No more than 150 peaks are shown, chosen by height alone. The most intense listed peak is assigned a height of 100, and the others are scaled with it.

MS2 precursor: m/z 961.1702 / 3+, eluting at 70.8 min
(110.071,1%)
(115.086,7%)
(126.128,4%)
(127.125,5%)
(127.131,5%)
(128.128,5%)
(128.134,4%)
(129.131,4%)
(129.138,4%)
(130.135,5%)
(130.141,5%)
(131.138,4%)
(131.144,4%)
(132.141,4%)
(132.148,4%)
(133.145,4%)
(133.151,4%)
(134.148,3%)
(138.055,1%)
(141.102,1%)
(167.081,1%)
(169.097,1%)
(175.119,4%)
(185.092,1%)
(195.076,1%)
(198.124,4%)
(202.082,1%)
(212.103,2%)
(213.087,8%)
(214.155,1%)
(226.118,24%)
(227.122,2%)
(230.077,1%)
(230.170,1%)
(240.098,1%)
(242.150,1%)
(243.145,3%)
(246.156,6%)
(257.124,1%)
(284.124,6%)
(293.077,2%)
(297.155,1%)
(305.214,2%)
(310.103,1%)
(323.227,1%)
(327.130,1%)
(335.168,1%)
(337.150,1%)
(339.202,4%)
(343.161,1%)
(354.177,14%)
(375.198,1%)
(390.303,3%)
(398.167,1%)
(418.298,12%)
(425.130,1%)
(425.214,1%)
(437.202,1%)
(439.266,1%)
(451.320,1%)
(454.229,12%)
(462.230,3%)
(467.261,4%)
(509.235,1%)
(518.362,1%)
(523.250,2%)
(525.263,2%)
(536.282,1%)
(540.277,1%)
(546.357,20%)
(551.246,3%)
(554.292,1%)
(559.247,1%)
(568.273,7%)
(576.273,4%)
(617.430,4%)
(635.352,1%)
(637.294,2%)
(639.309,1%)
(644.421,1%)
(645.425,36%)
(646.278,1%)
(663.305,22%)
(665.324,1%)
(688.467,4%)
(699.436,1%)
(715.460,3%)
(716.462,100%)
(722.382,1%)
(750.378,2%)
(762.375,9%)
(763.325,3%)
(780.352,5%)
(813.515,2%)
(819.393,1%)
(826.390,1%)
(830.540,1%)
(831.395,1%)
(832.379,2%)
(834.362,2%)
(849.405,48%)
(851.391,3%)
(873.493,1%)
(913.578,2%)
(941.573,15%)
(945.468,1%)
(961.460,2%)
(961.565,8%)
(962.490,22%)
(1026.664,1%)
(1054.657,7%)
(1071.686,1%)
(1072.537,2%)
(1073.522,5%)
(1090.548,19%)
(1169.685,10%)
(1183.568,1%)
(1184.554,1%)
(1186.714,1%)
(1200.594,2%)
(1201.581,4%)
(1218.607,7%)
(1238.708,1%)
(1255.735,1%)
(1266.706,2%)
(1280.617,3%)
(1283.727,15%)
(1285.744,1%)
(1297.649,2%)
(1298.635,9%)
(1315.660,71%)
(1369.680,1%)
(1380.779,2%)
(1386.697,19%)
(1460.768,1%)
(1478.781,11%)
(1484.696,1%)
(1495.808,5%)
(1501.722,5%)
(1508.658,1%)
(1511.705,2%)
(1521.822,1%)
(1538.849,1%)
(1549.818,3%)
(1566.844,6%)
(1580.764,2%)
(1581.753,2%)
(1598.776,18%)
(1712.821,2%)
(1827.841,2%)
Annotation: b4 716.46; y12 1315.66; y8 849.41; b3 645.43; int(PQ) 226.12; y6 663.31; b2 546.36; y10 1090.55; y13 1386.70; y15 1598.78; b6 941.57; b9 1283.73; int(PQQ) 354.18; int(PQLD) 454.23; b1 418.30; b11-NH3 1478.78; b8 1169.69; y12-NH3 1298.64; y7 762.38; int(PD) 213.09; b7 1054.66; int(PQLDN) 568.27; y11 1218.61; b12 1566.84; y2 246.16; int(PDA) 284.12; reporter 127.13; y14 1501.72; b11 1495.81; y10-NH3 1073.52; reporter 127.13; reporter 130.14; reporter 130.14; reporter 128.13; reporter 126.13; a3 617.43; reporter 129.14; reporter 132.15; reporter 129.13; reporter 131.14; y1 175.12; reporter 131.14; reporter 128.13; reporter 133.15; reporter 132.14; int(PQ-CO) 198.12; y5 576.27; reporter 133.15; y11-NH3 1201.58; a4 688.47; int(PQL) 339.20; int(PQQI) 467.26; reporter 134.15; b12-NH3 1549.82; a1 390.30; y4 462.23; y11-H2O 1200.59; a6 913.58; y16 1712.82; y8-NH3 832.38; y10-H2O 1072.54; tag ion 305.21; int(PQ) 13C 227.12; b9-NH3 1266.71; int(PDAPQQ) 637.29; y17 1827.84; y12-H2O 1297.65; b5 813.52; int(NP) 212.10; b10 1380.78; y15-H2O 1580.76; y8-H2O 831.40; a9 1255.74; int(APQ) 297.16; int(LDN) 343.16; y3 375.20; a7 1026.66; int(APQQ) 425.21; int(DNP) 327.13; int(QQ) 257.12; a2 518.36; y5-NH3 559.25; int(SN) 202.08; y14-NH3 1484.70; int(DN) 230.08; int(PD-CO) 185.09; int(PDAPQ) 509.24; int(AP-CO) 141.10; int(NPDA) 398.17; y13-NH3 1369.68; y9-NH3 945.47; int(PQQIS) 554.29; b4-NH3 699.44; y6-NH3 646.28; a12 1538.85; int(QL-CO) 214.16; int(PQLDNP) 665.32; int(QL) 242.15; int(AP) 169.10
Interpretation: [TMTpro]-IQVAPQLDNPDAPQQISVSNSEAR 99%
Share of listed intensity explained: 87%
Backbone bonds with an ion: 22 of 23
Stretches of unproven order: Q15-I16

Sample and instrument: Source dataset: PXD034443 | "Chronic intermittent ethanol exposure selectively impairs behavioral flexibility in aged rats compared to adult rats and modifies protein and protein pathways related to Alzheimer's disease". Derived from Rattus norvegicus. Experimental condition: material: hippocampus; time: young adult (8 weeks old at start); tmt mix: ethanol gavage and water gavage rats; fraction: 20. Enzyme used for proteolysis: trypsin. Instrument for these spectra: Q Exactive HF.